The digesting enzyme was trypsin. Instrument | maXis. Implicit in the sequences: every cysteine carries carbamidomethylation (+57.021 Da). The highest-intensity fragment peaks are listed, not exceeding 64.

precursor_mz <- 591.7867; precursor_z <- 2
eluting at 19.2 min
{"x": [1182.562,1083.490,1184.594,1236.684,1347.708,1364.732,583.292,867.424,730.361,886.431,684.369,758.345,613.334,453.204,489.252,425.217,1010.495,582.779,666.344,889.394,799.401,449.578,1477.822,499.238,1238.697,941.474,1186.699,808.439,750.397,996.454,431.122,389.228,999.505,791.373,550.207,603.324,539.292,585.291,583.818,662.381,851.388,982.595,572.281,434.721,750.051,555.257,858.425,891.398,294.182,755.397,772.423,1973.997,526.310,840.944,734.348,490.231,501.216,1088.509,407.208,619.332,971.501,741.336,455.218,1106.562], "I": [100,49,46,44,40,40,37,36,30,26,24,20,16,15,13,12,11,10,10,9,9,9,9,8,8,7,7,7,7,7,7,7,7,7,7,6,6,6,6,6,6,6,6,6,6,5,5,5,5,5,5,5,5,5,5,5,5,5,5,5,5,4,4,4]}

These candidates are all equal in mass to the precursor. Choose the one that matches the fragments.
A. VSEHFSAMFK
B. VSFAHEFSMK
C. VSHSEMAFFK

Option A. Counting the matched b and y ions gives 10 for A, 3 for B and 4 for C.

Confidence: confident, 99%
What each peak is:
mz,ion
294.182,y2
425.217,y3
583.292,y5
730.361,y6
867.424,y7
996.454,y8
1083.490,y9
453.204,b4
758.345,b7
889.394,b8
407.208,y3-H2O
582.779,parent-H2O++
1182.562,parent